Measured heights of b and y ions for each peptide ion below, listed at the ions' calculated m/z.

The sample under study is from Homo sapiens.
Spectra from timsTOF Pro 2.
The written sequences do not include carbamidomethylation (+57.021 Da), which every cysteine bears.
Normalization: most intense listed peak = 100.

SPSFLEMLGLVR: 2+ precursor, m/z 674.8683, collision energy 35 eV
387.27 45% [y3]
444.29 80% [y4]
532.28 71% [b5]
557.38 49% [y5]
661.32 49% [b6]
688.42 100% [y6]
817.46 86% [y7]
905.44 17% [b8]
930.54 45% [y8]
962.47 41% [b9]
1077.61 23% [y9]
1164.64 46% [y10]
1261.70 50% [y11]

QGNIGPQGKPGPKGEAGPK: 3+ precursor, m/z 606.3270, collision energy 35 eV
244.17 77% [y2]
469.26 45% [y10++]
470.24 59% [b5]
783.44 50% [y8]
787.41 47% [b17++]
840.46 43% [y9]
937.51 60% [y10]
1034.54 100% [b11]

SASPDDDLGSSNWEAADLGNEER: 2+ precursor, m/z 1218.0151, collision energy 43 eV
604.27 78% [y5]
717.35 25% [y6]
945.38 53% [b10]
974.45 62% [y9]
1103.50 92% [y10]
1146.45 62% [b12]
1332.53 35% [b13]
1577.68 100% [y14]
1634.70 15% [y15]